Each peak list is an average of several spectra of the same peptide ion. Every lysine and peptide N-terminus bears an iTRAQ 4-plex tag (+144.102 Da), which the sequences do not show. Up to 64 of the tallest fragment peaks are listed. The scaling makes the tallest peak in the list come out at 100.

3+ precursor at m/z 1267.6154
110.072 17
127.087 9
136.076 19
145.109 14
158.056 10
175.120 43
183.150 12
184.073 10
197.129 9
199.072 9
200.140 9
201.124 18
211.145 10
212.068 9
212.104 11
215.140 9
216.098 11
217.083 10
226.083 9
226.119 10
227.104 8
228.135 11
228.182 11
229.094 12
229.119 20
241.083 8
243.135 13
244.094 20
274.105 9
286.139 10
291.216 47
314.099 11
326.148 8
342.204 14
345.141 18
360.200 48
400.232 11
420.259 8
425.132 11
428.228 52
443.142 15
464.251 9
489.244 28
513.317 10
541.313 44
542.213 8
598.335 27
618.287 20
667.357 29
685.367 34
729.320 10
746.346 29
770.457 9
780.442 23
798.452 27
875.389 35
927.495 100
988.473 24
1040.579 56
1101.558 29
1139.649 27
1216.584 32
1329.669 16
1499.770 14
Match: GPELGSLELVEDDTVDSDATNGLIDLLEQEEGQR
Match confidence: 99%
Modifications: only the fixed ones; Chemical formula: C156[13C]3H258N41[15N]O65; Matched intensity: 72%
Assigned peaks:
110.072 17 "?"
127.087 9 "?"
136.076 19 "?"
145.109 14 "intact tag"
158.056 10 "?"
175.120 43 "y1"
183.150 12 "?"
184.073 10 "?"
197.129 9 "?"
199.072 9 "int DT-H2O"
200.140 9 "?"
201.124 18 "int SL"
211.145 10 "?"
212.068 9 "?"
212.104 11 "?"
215.140 9 "int EL-CO"
216.098 11 "int TN"
217.083 10 "int DT"
226.083 9 "?"
226.119 10 "?"
227.104 8 "int PE"
228.135 11 "?"
228.182 11 "?"
229.094 12 "?"
229.119 20 "int VE"
241.083 8 "?"
243.135 13 "int EL"
244.094 20 "?"
274.105 9 "int SDA"
286.139 10 "?"
291.216 47 "?"
314.099 11 "?"
326.148 8 "?"
342.204 14 "int ELV"
345.141 18 "?"
360.200 48 "y3"
400.232 11 "a3"
420.259 8 "?"
425.132 11 "?"
428.228 52 "b3"
443.142 15 "?"
464.251 9 "?"
489.244 28 "y4"
513.317 10 "a4"
541.313 44 "b4"
542.213 8 "?"
598.335 27 "b5"
618.287 20 "y5"
667.357 29 "b6-H2O"
685.367 34 "b6"
729.320 10 "y6-NH3"
746.346 29 "y6"
770.457 9 "a7"
780.442 23 "b7-H2O"
798.452 27 "b7"
875.389 35 "y7"
927.495 100 "b8"
988.473 24 "y8"
1040.579 56 "b9"
1101.558 29 "y9"
1139.649 27 "b10"
1216.584 32 "y10"
1329.669 16 "y11"
1499.770 14 "y13"

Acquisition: The specimen is from Plasmodium falciparum. Method used for fragmentation: HCD.